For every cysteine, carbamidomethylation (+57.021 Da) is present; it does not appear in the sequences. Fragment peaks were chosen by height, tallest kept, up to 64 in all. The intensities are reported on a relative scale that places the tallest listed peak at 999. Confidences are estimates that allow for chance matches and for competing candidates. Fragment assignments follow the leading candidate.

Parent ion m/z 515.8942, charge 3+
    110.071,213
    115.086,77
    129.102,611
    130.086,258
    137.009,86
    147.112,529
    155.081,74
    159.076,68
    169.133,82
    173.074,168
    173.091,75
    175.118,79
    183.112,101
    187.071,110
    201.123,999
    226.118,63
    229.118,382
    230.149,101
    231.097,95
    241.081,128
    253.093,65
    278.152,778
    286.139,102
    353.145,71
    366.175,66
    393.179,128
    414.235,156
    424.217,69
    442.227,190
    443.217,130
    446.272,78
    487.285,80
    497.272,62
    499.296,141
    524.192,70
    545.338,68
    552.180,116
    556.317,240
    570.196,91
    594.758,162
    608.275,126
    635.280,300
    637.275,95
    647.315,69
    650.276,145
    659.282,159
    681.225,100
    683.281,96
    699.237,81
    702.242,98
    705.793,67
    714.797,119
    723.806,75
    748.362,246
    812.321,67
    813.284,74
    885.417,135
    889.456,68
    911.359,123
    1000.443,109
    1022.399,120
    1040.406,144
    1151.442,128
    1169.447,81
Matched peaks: {"147.11": "y1 +K", "278.15": "y2 +M", "393.18": "y3 +D", "635.28": "y5 +NQ", "748.36": "y6 +I", "885.42": "y7 +H", "443.22": "y7²⁺", "1000.44": "y8 +N[Deamidated]", "594.76": "y10²⁺ +GM", "659.28": "y11²⁺ +E", "723.81": "y12²⁺ +E", "229.12": "b2 +VE", "129.10": "y1-H2O", "130.09": "y1-NH3", "366.18": "y6-NH3²⁺", "650.28": "y11-H2O²⁺", "714.80": "y12-H2O²⁺", "201.12": "a2", "159.08": "int EG-CO", "187.07": "int EG", "253.09": "int N[Deamidated]H", "110.07": "immonium H"}
Match: VEEGMN[Deamidated]HINQDMK
Probability correct: 0.98
Alternative assignments: none
Chemical formula: C62H100N18O24S2
Theoretical neutral mass: 1544.6599 Da
Precursor mass error: +0.5 ppm
Precursor neutral mass: 1544.661 Da

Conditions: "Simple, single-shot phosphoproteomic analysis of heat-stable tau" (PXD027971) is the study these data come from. Species in the dataset: Macaca mulatta and Rattus norvegicus. Conditions of this sample: material: dorsolateral prefrontal cortex; time: 19.5 years of age; age group: aged, low tau phosphorylation; extract: heat-stable fraction, total lysate (unenriched). The protein sample was treated with trypsin for digestion. Instrument for these spectra: Q Exactive.